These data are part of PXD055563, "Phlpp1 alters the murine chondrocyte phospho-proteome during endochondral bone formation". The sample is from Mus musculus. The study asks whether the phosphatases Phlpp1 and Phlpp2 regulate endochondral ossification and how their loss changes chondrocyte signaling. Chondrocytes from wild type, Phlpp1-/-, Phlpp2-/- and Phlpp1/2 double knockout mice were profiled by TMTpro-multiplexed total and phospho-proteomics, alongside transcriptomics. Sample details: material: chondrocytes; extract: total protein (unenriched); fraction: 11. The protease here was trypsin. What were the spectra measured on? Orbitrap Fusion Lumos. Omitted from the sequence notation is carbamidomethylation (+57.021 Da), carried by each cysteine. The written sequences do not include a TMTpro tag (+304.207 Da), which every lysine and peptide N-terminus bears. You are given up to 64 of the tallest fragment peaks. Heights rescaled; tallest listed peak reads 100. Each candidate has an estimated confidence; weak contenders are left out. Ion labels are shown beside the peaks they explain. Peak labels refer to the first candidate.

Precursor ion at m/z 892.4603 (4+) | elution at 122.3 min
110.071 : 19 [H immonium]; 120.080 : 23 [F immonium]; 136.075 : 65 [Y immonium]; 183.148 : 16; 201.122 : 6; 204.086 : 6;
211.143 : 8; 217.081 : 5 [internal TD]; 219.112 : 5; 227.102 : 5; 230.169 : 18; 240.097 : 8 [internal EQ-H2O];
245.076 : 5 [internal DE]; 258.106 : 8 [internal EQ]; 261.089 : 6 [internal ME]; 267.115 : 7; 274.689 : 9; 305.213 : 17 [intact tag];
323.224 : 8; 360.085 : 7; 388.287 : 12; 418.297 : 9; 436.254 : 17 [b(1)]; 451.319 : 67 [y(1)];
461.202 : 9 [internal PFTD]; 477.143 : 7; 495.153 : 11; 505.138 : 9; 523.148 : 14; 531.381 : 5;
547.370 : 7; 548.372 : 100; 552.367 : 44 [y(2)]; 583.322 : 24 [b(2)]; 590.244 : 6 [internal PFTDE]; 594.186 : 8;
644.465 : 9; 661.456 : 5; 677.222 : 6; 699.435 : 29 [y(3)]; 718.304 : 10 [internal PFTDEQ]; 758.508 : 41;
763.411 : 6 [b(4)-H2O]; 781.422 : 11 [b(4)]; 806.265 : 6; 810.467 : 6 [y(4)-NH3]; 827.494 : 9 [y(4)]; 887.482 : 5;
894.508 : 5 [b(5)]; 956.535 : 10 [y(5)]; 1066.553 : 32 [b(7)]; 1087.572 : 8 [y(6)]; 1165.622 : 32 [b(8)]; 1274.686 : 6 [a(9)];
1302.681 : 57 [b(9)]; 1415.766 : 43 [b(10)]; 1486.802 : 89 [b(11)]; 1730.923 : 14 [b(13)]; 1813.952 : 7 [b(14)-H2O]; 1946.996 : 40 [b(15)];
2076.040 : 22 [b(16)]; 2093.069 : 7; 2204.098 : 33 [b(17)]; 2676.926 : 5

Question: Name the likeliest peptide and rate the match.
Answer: MFPTIGDVHLAPFTDEQLYMEQFTK (very high, 99%)

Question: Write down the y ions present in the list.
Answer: y1, y2, y3, y4, y5 and y6.